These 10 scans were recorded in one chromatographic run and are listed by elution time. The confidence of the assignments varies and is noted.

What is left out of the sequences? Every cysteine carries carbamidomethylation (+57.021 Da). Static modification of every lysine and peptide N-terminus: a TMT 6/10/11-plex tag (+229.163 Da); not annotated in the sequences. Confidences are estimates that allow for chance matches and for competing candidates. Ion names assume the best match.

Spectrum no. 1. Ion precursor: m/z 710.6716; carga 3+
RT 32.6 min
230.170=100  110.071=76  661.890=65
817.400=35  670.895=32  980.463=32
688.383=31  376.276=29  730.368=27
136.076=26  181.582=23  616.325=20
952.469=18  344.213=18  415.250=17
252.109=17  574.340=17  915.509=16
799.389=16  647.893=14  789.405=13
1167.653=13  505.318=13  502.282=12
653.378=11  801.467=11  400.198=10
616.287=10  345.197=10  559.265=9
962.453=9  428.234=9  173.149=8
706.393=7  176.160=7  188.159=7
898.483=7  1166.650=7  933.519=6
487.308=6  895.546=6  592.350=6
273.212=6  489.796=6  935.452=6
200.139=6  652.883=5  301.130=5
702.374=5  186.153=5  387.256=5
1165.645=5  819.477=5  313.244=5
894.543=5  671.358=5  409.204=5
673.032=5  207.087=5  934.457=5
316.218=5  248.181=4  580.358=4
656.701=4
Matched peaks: 376.276 = y1; 505.318 = y2; 344.213 = b1; 415.250 = b2; 502.282 = b3; 616.325 = b4; 730.368 = b5; 817.400 = b6; 980.463 = b7; 559.265 = b8 2+; 616.287 = b9 2+; 487.308 = y2-H2O; 574.340 = y3-H3PO4; 688.383 = y4-H3PO4; 801.467 = y5-H3PO4; 915.509 = y6-H3PO4; 799.389 = b6-H2O; 962.453 = b7-H2O; 316.218 = a1; 387.256 = a2; 702.374 = a5; 789.405 = a6; 952.469 = a7; 252.109 = int. HN; 301.130 = int. YH; 110.071 = Imm-H; 136.076 = Imm-Y; 230.170 = whole tag
Peptide call: NASNNSYHNINS(+79.97)EK 99%
Modifications: phosphorylation on S12 | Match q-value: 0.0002 | Protein match: TOG domain-containing protein (PF3D7_1322200, A0A5K1K9E8) | Order not shown by the fragments: I10-S12

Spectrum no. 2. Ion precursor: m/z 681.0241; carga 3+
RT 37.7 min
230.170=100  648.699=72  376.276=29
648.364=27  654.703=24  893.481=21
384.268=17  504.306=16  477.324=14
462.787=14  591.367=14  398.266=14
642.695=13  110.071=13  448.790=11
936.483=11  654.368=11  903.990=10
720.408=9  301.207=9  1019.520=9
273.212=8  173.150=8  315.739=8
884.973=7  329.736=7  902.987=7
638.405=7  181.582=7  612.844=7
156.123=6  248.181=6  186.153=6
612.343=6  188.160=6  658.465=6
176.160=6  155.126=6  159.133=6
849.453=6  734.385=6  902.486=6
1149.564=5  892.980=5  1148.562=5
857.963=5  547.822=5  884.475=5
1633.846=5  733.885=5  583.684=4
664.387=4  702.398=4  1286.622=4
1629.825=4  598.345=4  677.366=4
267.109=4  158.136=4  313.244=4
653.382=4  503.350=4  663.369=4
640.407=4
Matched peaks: 376.276 = y1; 477.324 = y2; 591.367 = y3; 720.408 = y4; 849.453 = y5; 936.483 = y6; 301.207 = b1; 658.465 = b2; 329.736 = b2 2+; 398.266 = b3 2+; 462.787 = b4 2+; 702.398 = y4-H2O; 1019.520 = y7-H3PO4; 1148.562 = y8-H3PO4; 504.306 = b5-H3PO4 2+; 547.822 = b6-H3PO4 2+; 612.343 = b7-H3PO4 2+; 733.885 = b9-H3PO4 2+; 273.212 = a1; 648.364 = parent-H3PO4 3+; 110.071 = Imm-H; 230.170 = whole tag; 612.844 = b7-H3PO4 2+ 13C; 734.385 = b9-H3PO4 2+ 13C; 1149.564 = y8-H3PO4 13C
Peptide call: AKHET(+79.97)SEENTK 98%
Modifications: phosphorylation on T5 | Protein match: Eukaryotic translation initiation factor 3 subunit A (PF3D7_1212700, Q8I5S6) | Order not shown by the fragments: none

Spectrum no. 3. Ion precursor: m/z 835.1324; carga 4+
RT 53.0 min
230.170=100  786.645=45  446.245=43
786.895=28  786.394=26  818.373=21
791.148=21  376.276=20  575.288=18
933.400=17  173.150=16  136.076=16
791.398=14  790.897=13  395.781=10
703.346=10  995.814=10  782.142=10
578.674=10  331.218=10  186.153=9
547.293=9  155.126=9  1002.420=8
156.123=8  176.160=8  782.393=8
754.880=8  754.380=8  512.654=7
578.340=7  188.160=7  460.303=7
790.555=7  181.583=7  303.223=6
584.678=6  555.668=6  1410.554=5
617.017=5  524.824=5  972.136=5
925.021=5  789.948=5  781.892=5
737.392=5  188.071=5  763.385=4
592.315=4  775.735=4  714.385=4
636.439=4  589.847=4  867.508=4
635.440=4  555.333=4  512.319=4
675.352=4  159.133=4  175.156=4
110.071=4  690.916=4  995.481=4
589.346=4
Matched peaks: 376.276 = y1; 790.555 = y3; 395.781 = y3 2+; 460.303 = y4 2+; 524.824 = y5 2+; 589.346 = y6 2+; 512.319 = y7 3+; 555.333 = y8 3+; 331.218 = b1; 446.245 = b2; 575.288 = b3; 703.346 = b4; 818.373 = b5; 933.400 = b6; 1002.420 = b7-H3PO4; 303.223 = a1; 547.293 = a3; 675.352 = a4; 136.076 = Imm-Y; 230.170 = whole tag; 512.654 = y7 3+ 13C; 555.668 = y8 3+ 13C; 589.847 = y6 2+ 13C
Peptide call: TDEQDDS(+79.97)YEDS(+79.97)EKEEEGKK 50% or TDEQDDS(+79.97)Y(+79.97)EDSEKEEEGKK 30% or TDEQDDSY(+79.97)EDS(+79.97)EKEEEGKK 20%
Localization is not certain.
Protein match: Rho GTPase-activating protein, putative (PF3D7_1007200, Q8IJX0)

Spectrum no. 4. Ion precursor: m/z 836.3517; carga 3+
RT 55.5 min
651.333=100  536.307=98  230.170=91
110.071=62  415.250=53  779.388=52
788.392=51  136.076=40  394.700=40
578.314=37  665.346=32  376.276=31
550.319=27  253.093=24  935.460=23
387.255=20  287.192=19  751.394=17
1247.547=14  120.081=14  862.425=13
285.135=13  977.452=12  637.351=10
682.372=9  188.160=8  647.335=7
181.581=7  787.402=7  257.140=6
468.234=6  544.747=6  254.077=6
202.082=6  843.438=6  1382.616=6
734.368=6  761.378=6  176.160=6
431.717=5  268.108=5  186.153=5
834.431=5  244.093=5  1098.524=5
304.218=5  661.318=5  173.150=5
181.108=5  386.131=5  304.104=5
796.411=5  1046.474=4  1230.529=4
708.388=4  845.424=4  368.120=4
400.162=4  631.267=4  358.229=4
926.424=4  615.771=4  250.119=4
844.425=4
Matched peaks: 376.276 = y1; 536.307 = y2; 651.333 = y3; 788.392 = y4; 394.700 = y4 2+; 935.460 = y5; 468.234 = y5 2+; 1098.524 = y6; 287.192 = b1; 415.250 = b2; 578.314 = b3; 665.346 = b4; 779.388 = b5; 926.424 = b6; 647.335 = b4-H2O; 761.378 = b5-H2O; 862.425 = b6-CH4SO; 977.452 = b7-CH4SO; 387.255 = a2; 550.319 = a3; 637.351 = a4; 751.394 = a5; 202.082 = int. SN; 253.093 = int. HD; 257.140 = int. FH-CO; 285.135 = int. FH; 400.162 = int. FHD; 110.071 = Imm-H; 120.081 = Imm-F; 136.076 = Imm-Y; 230.170 = whole tag
Peptide call: GQYSNM(+15.99)DS(+79.97)SNYFHDCK 70% or GQYSNM(+15.99)DSS(+79.97)NYFHDCK 30%
Localization is not certain.
Protein match: choline-phosphate cytidylyltransferase (PF3D7_1316600, Q8IEE9)

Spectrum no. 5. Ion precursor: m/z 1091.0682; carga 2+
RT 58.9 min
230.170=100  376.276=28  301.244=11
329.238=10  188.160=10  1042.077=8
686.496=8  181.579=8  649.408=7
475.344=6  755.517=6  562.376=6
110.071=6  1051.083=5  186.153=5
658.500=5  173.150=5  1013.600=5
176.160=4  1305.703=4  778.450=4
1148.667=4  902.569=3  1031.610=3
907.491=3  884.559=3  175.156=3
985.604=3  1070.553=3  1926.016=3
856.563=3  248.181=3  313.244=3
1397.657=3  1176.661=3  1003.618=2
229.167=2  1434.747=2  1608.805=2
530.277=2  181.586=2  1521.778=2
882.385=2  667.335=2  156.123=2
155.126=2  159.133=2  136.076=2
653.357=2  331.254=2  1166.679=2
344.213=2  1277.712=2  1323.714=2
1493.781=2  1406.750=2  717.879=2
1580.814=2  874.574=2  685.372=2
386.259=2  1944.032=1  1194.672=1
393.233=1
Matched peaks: 376.276 = y1; 475.344 = y2; 562.376 = y3; 649.408 = y4; 778.450 = y5; 907.491 = y6; 1070.553 = y7; 329.238 = b1; 686.496 = b2; 1397.657 = y10-H3PO4; 755.517 = b3-H3PO4; 884.559 = b4-H3PO4; 1013.600 = b5-H3PO4; 1176.661 = b6-H3PO4; 1305.703 = b7-H3PO4; 653.357 = b7-H3PO4 2+; 1434.747 = b8-H3PO4; 717.879 = b8-H3PO4 2+; 1521.778 = b9-H3PO4; 1608.805 = b10-H3PO4; 301.244 = a1; 658.500 = a2; 1042.077 = parent-H3PO4 2+; 136.076 = Imm-Y; 230.170 = whole tag
Peptide call: VKS(+79.97)EEYEESSVK 99%
Modifications: phosphorylation on S3 | Protein match: RING-type domain-containing protein (PF3D7_0103300, B9ZSI0) | Order not shown by the fragments: S3-E5

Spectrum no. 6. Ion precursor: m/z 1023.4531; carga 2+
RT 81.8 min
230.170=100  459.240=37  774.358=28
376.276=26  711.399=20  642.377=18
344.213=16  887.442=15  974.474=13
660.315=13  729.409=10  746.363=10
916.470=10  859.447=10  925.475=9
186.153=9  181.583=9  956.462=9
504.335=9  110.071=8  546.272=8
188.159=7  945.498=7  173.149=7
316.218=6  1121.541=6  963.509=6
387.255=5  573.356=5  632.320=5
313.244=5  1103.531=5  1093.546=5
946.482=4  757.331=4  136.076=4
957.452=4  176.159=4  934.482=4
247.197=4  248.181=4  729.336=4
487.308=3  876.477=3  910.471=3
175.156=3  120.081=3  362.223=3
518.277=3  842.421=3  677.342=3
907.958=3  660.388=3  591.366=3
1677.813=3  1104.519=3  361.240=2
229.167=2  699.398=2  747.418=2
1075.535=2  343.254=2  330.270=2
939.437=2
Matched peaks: 376.276 = y1; 504.335 = y2; 591.366 = y3; 344.213 = b1; 459.240 = b2; 546.272 = b3; 660.315 = b4; 774.358 = b5; 887.442 = b6; 974.474 = b7; 1121.541 = b8; 487.308 = y2-NH3; 573.356 = y3-H2O; 660.388 = y4-H3PO4; 757.331 = b5-NH3; 956.462 = b7-H2O; 957.452 = b7-NH3; 1103.531 = b8-H2O; 1104.519 = b8-NH3; 316.218 = a1; 518.277 = a3; 632.320 = a4; 746.363 = a5; 859.447 = a6; 946.482 = a7; 1093.546 = a8; 120.081 = Imm-F; 230.170 = whole tag
Peptide call: NDSNNLSFS(+79.97)S(+79.97)SQK 85% or NDSNNLSFS(+79.97)SS(+79.97)QK 10%
Localization is not certain.
Modifications: phosphorylation on S9 and phosphorylation on S10 | Protein match: Major facilitator superfamily-related transporter, putative (PF3D7_0614300, C6KSY4) | Order not shown by the fragments: none

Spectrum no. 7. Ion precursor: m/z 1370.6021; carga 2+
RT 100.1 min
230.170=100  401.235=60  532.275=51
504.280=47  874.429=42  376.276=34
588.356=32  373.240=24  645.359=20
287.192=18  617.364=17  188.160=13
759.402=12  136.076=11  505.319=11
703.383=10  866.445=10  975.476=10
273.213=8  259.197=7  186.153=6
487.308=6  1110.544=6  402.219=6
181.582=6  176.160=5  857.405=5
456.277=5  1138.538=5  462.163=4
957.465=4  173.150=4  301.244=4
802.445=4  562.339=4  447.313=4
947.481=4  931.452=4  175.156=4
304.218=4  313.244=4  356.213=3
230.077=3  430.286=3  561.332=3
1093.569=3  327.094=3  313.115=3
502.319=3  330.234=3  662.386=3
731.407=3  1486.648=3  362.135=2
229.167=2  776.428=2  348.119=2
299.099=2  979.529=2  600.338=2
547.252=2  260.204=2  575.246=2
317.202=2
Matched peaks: 376.276 = y1; 505.319 = y2; 287.192 = b1; 401.235 = b2; 532.275 = b3; 645.359 = b4; 759.402 = b5; 874.429 = b6; 975.476 = b7; 1138.538 = b8; 487.308 = y2-H2O; 588.356 = y3-CH4SO; 703.383 = y4-CH4SO; 857.405 = b6-NH3; 957.465 = b7-H2O; 1486.648 = b11-NH3; 259.197 = a1; 373.240 = a2; 504.280 = a3; 617.364 = a4; 731.407 = a5; 947.481 = a7; 1110.544 = a8; 230.077 = int. ND; 136.076 = Imm-Y; 230.170 = whole tag
Peptide call: GNMINDTYYSDNIY(+79.97)DM(+15.99)EK 45% or GNMINDTYYS(+79.97)DNIYDM(+15.99)EK 40% or GNMINDTYY(+79.97)SDNIYDM(+15.99)EK 15%
Localization is not certain.
Protein match: Cyclic amine resistance locus protein (PF3D7_0321900, C0H483)

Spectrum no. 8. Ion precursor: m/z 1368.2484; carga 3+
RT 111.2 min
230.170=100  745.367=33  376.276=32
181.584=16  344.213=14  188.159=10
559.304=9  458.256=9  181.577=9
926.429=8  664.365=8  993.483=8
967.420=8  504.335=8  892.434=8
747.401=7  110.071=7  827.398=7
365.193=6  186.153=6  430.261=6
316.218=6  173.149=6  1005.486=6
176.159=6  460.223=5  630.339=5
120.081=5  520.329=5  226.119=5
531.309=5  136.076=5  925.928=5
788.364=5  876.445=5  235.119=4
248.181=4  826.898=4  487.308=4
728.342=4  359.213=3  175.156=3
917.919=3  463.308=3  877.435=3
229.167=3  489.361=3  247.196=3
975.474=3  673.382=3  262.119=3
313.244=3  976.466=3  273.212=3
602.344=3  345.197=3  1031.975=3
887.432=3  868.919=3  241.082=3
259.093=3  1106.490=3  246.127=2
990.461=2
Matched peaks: 376.276 = y1; 504.335 = y2; 664.365 = y3; 344.213 = b1; 458.256 = b2; 559.304 = b3; 630.339 = b4; 745.367 = b5; 892.434 = b6; 993.483 = b7; 826.898 = b12 2+; 487.308 = y2-NH3; 747.401 = y4-CH4SO; 876.445 = y5-CH4SO; 1005.486 = y6-CH4SO; 728.342 = b5-NH3; 975.474 = b7-H2O; 976.466 = b7-NH3; 925.928 = b14-H3PO4 2+; 316.218 = a1; 430.261 = a2; 531.309 = a3; 602.344 = a4; 120.081 = Imm-F; 136.076 = Imm-Y; 230.170 = whole tag; 827.398 = b12 2+ 13C; 926.429 = b14-H3PO4 2+ 13C
Peptide call: NNTADFTPQRYDT(+79.97)DQT(+79.97)INFECIEEM(+15.99)CQK 85%
Modifications: phosphorylation on T13, phosphorylation on T16 and oxidation on M25 | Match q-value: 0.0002 | Protein match: Sodium/hydrogen exchanger (PF3D7_1303500, Q8IET0) | Order not shown by the fragments: P8-D12, T13-M25

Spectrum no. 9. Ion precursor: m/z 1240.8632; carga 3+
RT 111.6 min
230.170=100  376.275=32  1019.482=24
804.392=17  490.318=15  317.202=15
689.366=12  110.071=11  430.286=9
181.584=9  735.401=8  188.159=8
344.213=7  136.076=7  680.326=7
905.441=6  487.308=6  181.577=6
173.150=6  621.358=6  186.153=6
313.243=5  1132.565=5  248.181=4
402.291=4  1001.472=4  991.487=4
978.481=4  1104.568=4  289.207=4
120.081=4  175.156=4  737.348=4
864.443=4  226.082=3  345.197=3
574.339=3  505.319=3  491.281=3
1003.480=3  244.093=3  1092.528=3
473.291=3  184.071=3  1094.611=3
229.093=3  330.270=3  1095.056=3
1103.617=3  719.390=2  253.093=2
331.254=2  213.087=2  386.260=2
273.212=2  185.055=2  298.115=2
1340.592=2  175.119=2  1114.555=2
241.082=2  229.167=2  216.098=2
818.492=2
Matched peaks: 376.275 = y1; 490.318 = y2; 621.358 = y3; 735.401 = y4; 864.443 = y5; 978.481 = y6; 1092.528 = y7; 317.202 = b1; 430.286 = b2; 487.308 = b3; 574.339 = b4; 689.366 = b5; 804.392 = b6; 905.441 = b7; 1019.482 = b8; 1132.565 = b9; 473.291 = y2-NH3; 1001.472 = b8-H2O; 1114.555 = b9-H2O; 289.207 = a1; 402.291 = a2; 991.487 = a8; 1104.568 = a9; 216.098 = int. TN; 226.082 = int. NE-H2O; 229.093 = int. NN; 244.093 = int. NE; 120.081 = Imm-F; 230.170 = whole tag
Peptide call: SIGSDDTNILS(+79.97)AQNSNNNFS(+79.97)CNNENMNK 45% or SIGSDDTNILS(+79.97)AQNS(+79.97)NNNFSCNNENMNK 30% or SIGSDDTNILSAQNS(+79.97)NNNFS(+79.97)CNNENMNK 25%
Localization is not certain.
Protein match: carbamoyl-phosphate synthase (ammonia) (PF3D7_1308200, Q8IEN3)

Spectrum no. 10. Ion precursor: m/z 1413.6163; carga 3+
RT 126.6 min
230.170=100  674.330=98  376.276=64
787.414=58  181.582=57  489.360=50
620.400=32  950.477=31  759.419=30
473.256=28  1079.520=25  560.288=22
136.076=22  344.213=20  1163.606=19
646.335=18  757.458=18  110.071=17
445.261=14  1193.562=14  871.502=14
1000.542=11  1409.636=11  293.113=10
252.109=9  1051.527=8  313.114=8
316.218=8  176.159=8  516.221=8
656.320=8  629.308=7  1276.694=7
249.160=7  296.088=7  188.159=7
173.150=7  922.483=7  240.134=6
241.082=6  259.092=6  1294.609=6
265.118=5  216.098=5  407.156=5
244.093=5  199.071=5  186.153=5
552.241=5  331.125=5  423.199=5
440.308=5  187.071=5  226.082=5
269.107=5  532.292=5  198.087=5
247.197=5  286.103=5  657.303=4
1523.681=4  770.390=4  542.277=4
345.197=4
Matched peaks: 376.276 = y1; 489.360 = y2; 620.400 = y3; 757.458 = y4; 871.502 = y5; 1000.542 = y6; 1163.606 = y7; 1276.694 = y8; 344.213 = b1; 473.256 = b2; 560.288 = b3; 674.330 = b4; 787.414 = b5; 950.477 = b6; 1079.520 = b7; 1193.562 = b8; 1294.609 = b9; 1409.636 = b10; 1523.681 = b11; 542.277 = b3-H2O; 656.320 = b4-H2O; 657.303 = b4-NH3; 770.390 = b5-NH3; 316.218 = a1; 445.261 = a2; 532.292 = a3; 646.335 = a4; 759.419 = a5; 922.483 = a6; 1051.527 = a7; 187.071 = int. EG; 198.087 = int. NT-H2O; 216.098 = int. NT; 226.082 = int. EN-H2O; 241.082 = int. EE-H2O; 244.093 = int. EN; 252.109 = int. NH; 259.092 = int. EE; 265.118 = int. YE-CO; 269.107 = int. HM; 293.113 = int. YE; 313.114 = int. ESN-H2O; 331.125 = int. ESN; 407.156 = int. YEN; 110.071 = Imm-H; 136.076 = Imm-Y; 230.170 = whole tag
Peptide call: NESNIYENTDNTLS(+79.97)GIS(+79.97)NEGEEYIYENHMLK 30% or NESNIYENTDNT(+79.97)LS(+79.97)GISNEGEEYIYENHMLK 15% or NESNIYENTDNTLS(+79.97)GISNEGEEY(+79.97)IYENHMLK 15% or NESNIYENTDNTLSGIS(+79.97)NEGEEY(+79.97)IYENHMLK 15%
Localization is not certain.

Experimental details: Species sampled: Plasmodium falciparum 3D7. Experimental condition: strain: 3D7 DiCre PP7-HA:loxP; material: schizonts (saponin-lysed parasite pellet); medium: RPMI 1640 with Albumax II in human erythrocytes; extract: SMOAC phosphopeptide enrichment, basic reversed-phase fractionation; tmt channels: vehicle (DMSO) vs rapamycin-induced PP7 disruption, 5 each; fraction: fraction 4. Proteins were cut into peptides with trypsin. The mass spectrometer used was Orbitrap Eclipse, with HCD as the fragmentation method.